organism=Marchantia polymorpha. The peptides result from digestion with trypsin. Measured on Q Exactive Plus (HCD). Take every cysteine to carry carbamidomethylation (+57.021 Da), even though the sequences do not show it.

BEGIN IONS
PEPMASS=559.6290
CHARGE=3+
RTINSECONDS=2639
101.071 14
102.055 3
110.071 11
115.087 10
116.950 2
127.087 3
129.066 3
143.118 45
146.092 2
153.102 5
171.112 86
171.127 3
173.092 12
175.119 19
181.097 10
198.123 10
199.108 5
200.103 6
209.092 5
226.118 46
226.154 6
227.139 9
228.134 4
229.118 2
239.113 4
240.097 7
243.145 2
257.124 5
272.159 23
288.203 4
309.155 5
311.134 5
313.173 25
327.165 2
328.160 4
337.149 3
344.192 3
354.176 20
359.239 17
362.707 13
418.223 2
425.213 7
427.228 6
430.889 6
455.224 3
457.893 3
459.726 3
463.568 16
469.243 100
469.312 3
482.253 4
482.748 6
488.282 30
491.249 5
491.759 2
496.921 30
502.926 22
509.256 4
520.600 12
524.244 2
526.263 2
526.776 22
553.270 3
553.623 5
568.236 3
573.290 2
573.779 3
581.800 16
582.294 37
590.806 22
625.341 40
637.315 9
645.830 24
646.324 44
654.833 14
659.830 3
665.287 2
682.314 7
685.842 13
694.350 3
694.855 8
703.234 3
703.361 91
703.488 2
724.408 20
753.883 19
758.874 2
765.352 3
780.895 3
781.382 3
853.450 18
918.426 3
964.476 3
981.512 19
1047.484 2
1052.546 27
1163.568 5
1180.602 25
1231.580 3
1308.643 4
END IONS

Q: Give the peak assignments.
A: 175.119 is y1+ +R; 288.203 is y2+ +I; 359.239 is y3+ +A; 488.282 is y4+ +E; 313.173 is y5++ +H; 724.408 is y6+ +V; 362.707 is y6++; 853.450 is y7+ +E; 427.228 is y7++; 981.512 is y8+ +Q; 526.776 is y9++ +A; 1180.602 is y10+ +Q; 590.806 is y10++; 654.833 is y11++ +Q; 703.361 is y12++ +P; 469.243 is y12+++; 753.883 is y13++ +T; 502.926 is y13+++; 171.112 is b2+ +VA; 272.159 is b3+ +T; 1052.546 is b10+; 418.223 is y7-H2O++; 964.476 is y8-NH3+; 482.253 is y8-H2O++; 482.748 is y8-NH3++; 1163.568 is y10-NH3+; 581.800 is y10-H2O++; 582.294 is y10-NH3++; 645.830 is y11-H2O++; 646.324 is y11-NH3++; 694.350 is y12-H2O++; 694.855 is y12-NH3++; 780.895 is y14-NH3++; 153.102 is b2-H2O+; 143.118 is a2+; 553.623 is precursor-H2O+++; 173.092 is internal AT; 181.097 is internal TP-H2O; 198.123 is internal PQ-CO; 199.108 is internal TP; 200.103 is internal QA; 226.118 is internal PQ; 229.118 is internal EV; 257.124 is internal QQ; 309.155 is internal TPQ-H2O; 327.165 is internal TPQ; 328.160 is internal QQA; 354.176 is internal PQQ; 425.213 is internal PQQA; 455.224 is internal TPQQ; 553.270 is internal PQQAQ; 682.314 is internal PQQAQE; 101.071 is Imm-Q; 102.055 is Imm-E; 110.071 is Imm-H

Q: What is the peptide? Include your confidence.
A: VATPQQAQEVHEAIR
Match probability: 99%